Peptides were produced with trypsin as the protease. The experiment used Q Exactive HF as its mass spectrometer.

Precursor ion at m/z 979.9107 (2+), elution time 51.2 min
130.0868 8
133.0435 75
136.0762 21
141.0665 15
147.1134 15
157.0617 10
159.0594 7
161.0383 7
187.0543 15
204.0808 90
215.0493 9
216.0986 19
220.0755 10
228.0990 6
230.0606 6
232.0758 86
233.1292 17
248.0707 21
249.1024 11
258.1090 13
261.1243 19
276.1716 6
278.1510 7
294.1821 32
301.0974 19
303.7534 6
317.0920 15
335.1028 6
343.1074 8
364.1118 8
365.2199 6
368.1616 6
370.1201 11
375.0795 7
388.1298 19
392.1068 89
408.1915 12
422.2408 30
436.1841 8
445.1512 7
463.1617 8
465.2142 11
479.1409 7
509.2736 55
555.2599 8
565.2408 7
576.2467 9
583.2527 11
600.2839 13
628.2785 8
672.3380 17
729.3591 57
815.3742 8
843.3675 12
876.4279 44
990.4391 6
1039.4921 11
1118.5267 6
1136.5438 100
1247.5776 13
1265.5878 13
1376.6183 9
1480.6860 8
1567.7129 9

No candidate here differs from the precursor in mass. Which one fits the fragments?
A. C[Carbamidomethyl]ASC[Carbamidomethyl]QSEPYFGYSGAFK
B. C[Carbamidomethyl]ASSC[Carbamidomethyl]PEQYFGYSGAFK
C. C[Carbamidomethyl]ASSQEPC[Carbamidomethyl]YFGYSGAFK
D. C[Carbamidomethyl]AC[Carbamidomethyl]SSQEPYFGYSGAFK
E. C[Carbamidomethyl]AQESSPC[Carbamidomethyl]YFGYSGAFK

D

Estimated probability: 99%
Matched peaks:
m/z 147.1134: y1+
m/z 294.1821: y2+
m/z 365.2199: y3+
m/z 422.2408: y4+
m/z 509.2736: y5+
m/z 672.3380: y6+
m/z 729.3591: y7+
m/z 876.4279: y8+
m/z 1039.4921: y9+
m/z 1136.5438: y10+
m/z 1265.5878: y11+
m/z 1480.6860: y13+
m/z 1567.7129: y14+
m/z 232.0758: b2+
m/z 392.1068: b3+
m/z 479.1409: b4+
m/z 130.0868: y1-NH3+
m/z 276.1716: y2-H2O+
m/z 1118.5267: y10-H2O+
m/z 1247.5776: y11-H2O+
m/z 1376.6183: y12-NH3+
m/z 133.0435: a1+
m/z 204.0808: a2+
m/z 364.1118: a3+
m/z 216.0986: internal-SQ
m/z 220.0755: internal-C[Carbamidomethyl]S-CO
m/z 230.0606: internal-C[Carbamidomethyl]S-H2O
m/z 233.1292: internal-PY-CO
m/z 248.0707: internal-C[Carbamidomethyl]S
m/z 258.1090: internal-QE
m/z 261.1243: internal-PY
m/z 317.0920: internal-C[Carbamidomethyl]SS-H2O
m/z 335.1028: internal-C[Carbamidomethyl]SS
m/z 368.1616: internal-YFG
m/z 408.1915: internal-PYF
m/z 463.1617: internal-C[Carbamidomethyl]SSQ
m/z 465.2142: internal-PYFG
m/z 628.2785: internal-PYFGY
m/z 136.0762: imm(Y)